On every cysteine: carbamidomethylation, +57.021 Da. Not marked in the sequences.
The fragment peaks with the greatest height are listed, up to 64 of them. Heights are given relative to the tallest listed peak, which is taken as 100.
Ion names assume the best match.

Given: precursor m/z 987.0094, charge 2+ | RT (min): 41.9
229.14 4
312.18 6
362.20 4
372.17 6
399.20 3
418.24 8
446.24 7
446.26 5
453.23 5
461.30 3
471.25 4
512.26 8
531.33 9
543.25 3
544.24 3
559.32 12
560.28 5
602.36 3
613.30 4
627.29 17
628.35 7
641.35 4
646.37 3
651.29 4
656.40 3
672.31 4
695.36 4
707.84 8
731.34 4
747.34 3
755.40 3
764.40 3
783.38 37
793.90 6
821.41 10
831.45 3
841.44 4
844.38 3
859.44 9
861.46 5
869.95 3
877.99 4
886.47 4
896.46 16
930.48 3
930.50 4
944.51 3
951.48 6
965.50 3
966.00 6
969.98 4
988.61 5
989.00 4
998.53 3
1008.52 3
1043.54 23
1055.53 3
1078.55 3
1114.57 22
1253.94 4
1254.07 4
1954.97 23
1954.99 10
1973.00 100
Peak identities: 312.18: y(2) | 372.17: int(NWA) | 446.24: b(5) | 512.26: y(4) | 531.33: a(6) | 559.32: b(6) | 627.29: y(5) | 707.84: y(12)^2 | 764.40: y(13)^2 | 783.38: y(7) | 821.41: y(15)^2 | 831.45: a(8) | 841.44: b(8)-18 | 859.44: b(8) | 896.46: y(8) | 930.48: b(9) | 951.48: y(17)^2 | 1043.54: y(9) | 1114.57: y(10) | 1973.00: precursor
Best hit: AFLGGLNWAFIGVDEAHR
How sure: 99%
Modified residues: none; Molecular formula: C92H133N25O24; Precursor mass error: +4.4 ppm; Share of listed intensity explained: 61%; Cleavages seen: 11 of 17; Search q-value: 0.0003; Taxon: Mus musculus

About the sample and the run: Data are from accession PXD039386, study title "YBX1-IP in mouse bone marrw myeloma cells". Material from Mus musculus was analysed. Sample details: material: bone marrow myeloma cells; treatment: immunoprecipitation with anti-YBX1 antibody; extract: YBX1 immunoprecipitate, in-gel trypsin digest. The digestion used trypsin. MS instrument: Q Exactive HF | fragmentation: CID.